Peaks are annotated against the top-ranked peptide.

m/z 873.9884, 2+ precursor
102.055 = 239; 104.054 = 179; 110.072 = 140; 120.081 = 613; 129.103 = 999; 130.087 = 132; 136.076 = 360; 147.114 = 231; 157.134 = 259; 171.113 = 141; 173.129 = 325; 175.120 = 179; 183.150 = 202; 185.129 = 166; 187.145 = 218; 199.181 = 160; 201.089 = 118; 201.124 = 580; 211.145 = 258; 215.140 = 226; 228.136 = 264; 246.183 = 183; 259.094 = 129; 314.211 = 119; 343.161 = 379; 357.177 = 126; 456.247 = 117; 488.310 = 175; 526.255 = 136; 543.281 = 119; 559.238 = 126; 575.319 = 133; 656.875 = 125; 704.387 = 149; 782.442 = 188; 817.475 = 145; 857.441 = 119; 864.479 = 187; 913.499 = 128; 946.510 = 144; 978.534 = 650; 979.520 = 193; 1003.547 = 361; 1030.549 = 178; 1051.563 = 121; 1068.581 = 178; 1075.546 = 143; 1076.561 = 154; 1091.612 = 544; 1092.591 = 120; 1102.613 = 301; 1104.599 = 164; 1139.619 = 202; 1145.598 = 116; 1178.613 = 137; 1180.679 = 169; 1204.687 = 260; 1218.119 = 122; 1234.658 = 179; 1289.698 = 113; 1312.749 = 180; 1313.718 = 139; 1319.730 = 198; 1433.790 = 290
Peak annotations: immonium E (102.055), y1-H2O (129.103), y1-NH3 (130.087), immonium Y (136.076), y1 (147.114), a2 (173.129), b2 (201.124), y2 (246.183), b3 (314.211), LND internal (343.161), LLND internal (456.247), y4 (488.310), b5-NH3 (526.255), b5 (543.281), y7 (864.479), y8 (978.534), b9-H2O (979.520), y9 (1091.612), y10 (1204.687), y11 (1319.730), y12 (1433.790)
Putative peptide: SLLNDLINNYVEIVK
Confidence: near certain
Alternatives: none found
Modifications: none
Theoretical neutral mass: 1745.9564 Da
Bond coverage: 10 of 14
Protein match: 2-amino-5-formylamino-6-ribosylaminopyrimidin-4(3H)-one 5'-monophosphate deformylase (arfB, Q6LWK4)
Protein's organism: Methanococcus maripaludis

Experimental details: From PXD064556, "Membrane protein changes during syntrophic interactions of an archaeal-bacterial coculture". Species in the dataset: Nitratidesulfovibrio vulgaris str. Hildenborough and Methanococcus maripaludis S2. The sample: treatment: monoculture; material: whole cells; medium: CCMA medium, anaerobic, 37 °C; time: stationary phase. Proteins were proteolysed with trypsin. The instrument was Orbitrap Exploris 480, and the fragmentation method was HCD.